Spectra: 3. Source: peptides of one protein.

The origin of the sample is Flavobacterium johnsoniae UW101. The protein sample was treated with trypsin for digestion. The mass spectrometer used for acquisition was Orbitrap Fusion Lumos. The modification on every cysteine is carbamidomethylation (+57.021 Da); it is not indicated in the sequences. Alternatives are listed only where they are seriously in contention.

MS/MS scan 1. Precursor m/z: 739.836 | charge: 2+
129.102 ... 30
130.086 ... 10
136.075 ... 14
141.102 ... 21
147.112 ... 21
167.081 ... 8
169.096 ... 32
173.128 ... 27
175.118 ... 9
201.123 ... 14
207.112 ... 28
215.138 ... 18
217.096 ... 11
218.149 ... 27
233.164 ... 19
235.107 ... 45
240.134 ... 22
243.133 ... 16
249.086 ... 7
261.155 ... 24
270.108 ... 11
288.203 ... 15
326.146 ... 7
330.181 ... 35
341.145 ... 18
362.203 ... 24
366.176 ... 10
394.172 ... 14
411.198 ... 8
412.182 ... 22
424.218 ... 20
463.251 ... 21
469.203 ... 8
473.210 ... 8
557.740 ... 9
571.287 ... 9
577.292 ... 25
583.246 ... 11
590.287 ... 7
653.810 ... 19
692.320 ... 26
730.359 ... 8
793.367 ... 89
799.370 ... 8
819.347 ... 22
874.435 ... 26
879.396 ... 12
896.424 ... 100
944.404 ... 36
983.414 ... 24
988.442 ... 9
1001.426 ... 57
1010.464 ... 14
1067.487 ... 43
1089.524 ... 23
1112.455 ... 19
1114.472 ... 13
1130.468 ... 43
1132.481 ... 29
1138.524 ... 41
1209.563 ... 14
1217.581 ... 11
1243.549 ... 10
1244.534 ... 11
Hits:
- GDPAAGNPNNFYGGK | 0.99
Fragment annotation:
129.102 ... 30 <y1-H2O>
130.086 ... 10 <y1-NH3>
136.075 ... 14 <Imm-Y>
141.102 ... 21 <n/a>
147.112 ... 21 <y1>
167.081 ... 8 <n/a>
169.096 ... 32 <n/a>
173.128 ... 27 <n/a>
175.118 ... 9 <n/a>
201.123 ... 14 <n/a>
207.112 ... 28 <n/a>
215.138 ... 18 <n/a>
217.096 ... 11 <n/a>
218.149 ... 27 <n/a>
233.164 ... 19 <n/a>
235.107 ... 45 <n/a>
240.134 ... 22 <int PAA>
243.133 ... 16 <n/a>
249.086 ... 7 <n/a>
261.155 ... 24 <y3>
270.108 ... 11 <b3>
288.203 ... 15 <n/a>
326.146 ... 7 <int NPN>
330.181 ... 35 <n/a>
341.145 ... 18 <b4>
362.203 ... 24 <n/a>
366.176 ... 10 <n/a>
394.172 ... 14 <b5-H2O>
411.198 ... 8 <int PAAGN>
412.182 ... 22 <b5>
424.218 ... 20 <y4>
463.251 ... 21 <n/a>
469.203 ... 8 <b6>
473.210 ... 8 <int PNNF>
557.740 ... 9 <n/a>
571.287 ... 9 <y5>
577.292 ... 25 <n/a>
583.246 ... 11 <b7>
590.287 ... 7 <n/a>
653.810 ... 19 <y13++>
692.320 ... 26 <n/a>
730.359 ... 8 <n/a>
793.367 ... 89 <n/a>
799.370 ... 8 <y7>
819.347 ... 22 <n/a>
874.435 ... 26 <n/a>
879.396 ... 12 <y8-NH3>
896.424 ... 100 <y8>
944.404 ... 36 <n/a>
983.414 ... 24 <n/a>
988.442 ... 9 <n/a>
1001.426 ... 57 <n/a>
1010.464 ... 14 <y9>
1067.487 ... 43 <y10>
1089.524 ... 23 <n/a>
1112.455 ... 19 <n/a>
1114.472 ... 13 <n/a>
1130.468 ... 43 <n/a>
1132.481 ... 29 <n/a>
1138.524 ... 41 <y11>
1209.563 ... 14 <y12>
1217.581 ... 11 <n/a>
1243.549 ... 10 <n/a>
1244.534 ... 11 <n/a>

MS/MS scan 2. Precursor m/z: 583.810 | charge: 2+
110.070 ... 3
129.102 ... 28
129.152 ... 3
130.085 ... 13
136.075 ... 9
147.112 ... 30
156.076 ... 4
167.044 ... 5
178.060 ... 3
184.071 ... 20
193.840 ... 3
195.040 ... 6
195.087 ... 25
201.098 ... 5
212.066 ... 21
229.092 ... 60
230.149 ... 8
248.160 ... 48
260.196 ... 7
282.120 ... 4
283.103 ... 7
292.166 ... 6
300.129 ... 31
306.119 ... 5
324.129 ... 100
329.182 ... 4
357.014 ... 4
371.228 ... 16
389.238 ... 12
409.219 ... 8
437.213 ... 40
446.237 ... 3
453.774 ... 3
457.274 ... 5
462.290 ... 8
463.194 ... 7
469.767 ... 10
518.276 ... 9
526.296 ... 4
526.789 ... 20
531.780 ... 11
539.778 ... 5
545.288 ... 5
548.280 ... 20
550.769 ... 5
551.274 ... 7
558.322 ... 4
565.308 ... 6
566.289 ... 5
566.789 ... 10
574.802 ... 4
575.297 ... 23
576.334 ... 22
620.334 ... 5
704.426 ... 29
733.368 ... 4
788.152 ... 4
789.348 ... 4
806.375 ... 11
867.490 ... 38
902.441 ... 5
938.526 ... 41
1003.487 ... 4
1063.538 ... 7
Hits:
- NNAYKNTITK | 0.99
Fragment annotation:
110.070 ... 3 <n/a>
129.102 ... 28 <y1-H2O>
129.152 ... 3 <n/a>
130.085 ... 13 <y1-NH3>
136.075 ... 9 <Imm-Y>
147.112 ... 30 <y1>
156.076 ... 4 <n/a>
167.044 ... 5 <n/a>
178.060 ... 3 <n/a>
184.071 ... 20 <n/a>
193.840 ... 3 <n/a>
195.040 ... 6 <n/a>
195.087 ... 25 <n/a>
201.098 ... 5 <a2>
212.066 ... 21 <b2-NH3>
229.092 ... 60 <b2>
230.149 ... 8 <y2-H2O>
248.160 ... 48 <y2>
260.196 ... 7 <n/a>
282.120 ... 4 <b3-H2O>
283.103 ... 7 <b3-NH3>
292.166 ... 6 <int YK>
300.129 ... 31 <b3>
306.119 ... 5 <n/a>
324.129 ... 100 <n/a>
329.182 ... 4 <int NTI>
357.014 ... 4 <n/a>
371.228 ... 16 <n/a>
389.238 ... 12 <n/a>
409.219 ... 8 <n/a>
437.213 ... 40 <n/a>
446.237 ... 3 <n/a>
453.774 ... 3 <n/a>
457.274 ... 5 <int KNTI>
462.290 ... 8 <y4>
463.194 ... 7 <b4>
469.767 ... 10 <y8++>
518.276 ... 9 <y9-NH3++>
526.296 ... 4 <n/a>
526.789 ... 20 <y9++>
531.780 ... 11 <n/a>
539.778 ... 5 <n/a>
545.288 ... 5 <n/a>
548.280 ... 20 <n/a>
550.769 ... 5 <n/a>
551.274 ... 7 <n/a>
558.322 ... 4 <y5-H2O>
565.308 ... 6 <n/a>
566.289 ... 5 <n/a>
566.789 ... 10 <n/a>
574.802 ... 4 <parent-H2O++>
575.297 ... 23 <parent-NH3++>
576.334 ... 22 <y5>
620.334 ... 5 <n/a>
704.426 ... 29 <y6>
733.368 ... 4 <n/a>
788.152 ... 4 <n/a>
789.348 ... 4 <b7-NH3>
806.375 ... 11 <b7>
867.490 ... 38 <y7>
902.441 ... 5 <b8-NH3>
938.526 ... 41 <y8>
1003.487 ... 4 <b9-NH3>
1063.538 ... 7 <n/a>

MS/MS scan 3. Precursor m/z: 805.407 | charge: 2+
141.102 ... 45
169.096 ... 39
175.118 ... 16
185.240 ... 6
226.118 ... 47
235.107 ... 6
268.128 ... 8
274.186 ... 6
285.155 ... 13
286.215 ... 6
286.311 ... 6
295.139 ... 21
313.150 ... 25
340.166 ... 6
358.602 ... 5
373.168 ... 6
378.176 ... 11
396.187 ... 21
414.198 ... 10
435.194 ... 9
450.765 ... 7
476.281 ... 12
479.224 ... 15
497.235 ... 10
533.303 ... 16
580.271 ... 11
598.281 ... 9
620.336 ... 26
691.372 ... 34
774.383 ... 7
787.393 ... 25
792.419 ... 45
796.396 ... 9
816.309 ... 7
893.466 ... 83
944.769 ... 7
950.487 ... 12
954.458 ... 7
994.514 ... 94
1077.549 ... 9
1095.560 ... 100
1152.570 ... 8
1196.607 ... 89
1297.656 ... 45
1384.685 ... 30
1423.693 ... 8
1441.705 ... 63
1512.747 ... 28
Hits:
- PAGSTTTTTTASGTTVR | 0.90
Fragment annotation:
141.102 ... 45 <a2>
169.096 ... 39 <b2>
175.118 ... 16 <y1>
185.240 ... 6 <n/a>
226.118 ... 47 <b3>
235.107 ... 6 <n/a>
268.128 ... 8 <n/a>
274.186 ... 6 <y2>
285.155 ... 13 <a4>
286.215 ... 6 <n/a>
286.311 ... 6 <n/a>
295.139 ... 21 <b4-H2O>
313.150 ... 25 <b4>
340.166 ... 6 <n/a>
358.602 ... 5 <n/a>
373.168 ... 6 <n/a>
378.176 ... 11 <n/a>
396.187 ... 21 <b5-H2O>
414.198 ... 10 <b5>
435.194 ... 9 <n/a>
450.765 ... 7 <n/a>
476.281 ... 12 <y4>
479.224 ... 15 <n/a>
497.235 ... 10 <b6-H2O>
533.303 ... 16 <y5>
580.271 ... 11 <n/a>
598.281 ... 9 <b7-H2O>
620.336 ... 26 <y6>
691.372 ... 34 <y7>
774.383 ... 7 <n/a>
787.393 ... 25 <n/a>
792.419 ... 45 <y8>
796.396 ... 9 <parent-H2O++>
816.309 ... 7 <n/a>
893.466 ... 83 <y9>
944.769 ... 7 <n/a>
950.487 ... 12 <n/a>
954.458 ... 7 <n/a>
994.514 ... 94 <y10>
1077.549 ... 9 <y11-H2O>
1095.560 ... 100 <y11>
1152.570 ... 8 <n/a>
1196.607 ... 89 <y12>
1297.656 ... 45 <y13>
1384.685 ... 30 <y14>
1423.693 ... 8 <y15-H2O>
1441.705 ... 63 <y15>
1512.747 ... 28 <y16>

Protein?
Porin (Fjoh_1779, A5FJ03).

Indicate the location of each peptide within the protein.
PAGSTTTTTTASGTTVR (74-90), NNAYKNTITK (300-309), GDPAAGNPNNFYGGK (457-471).

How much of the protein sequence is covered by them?
Out of 483 residues, 42; that is 9%.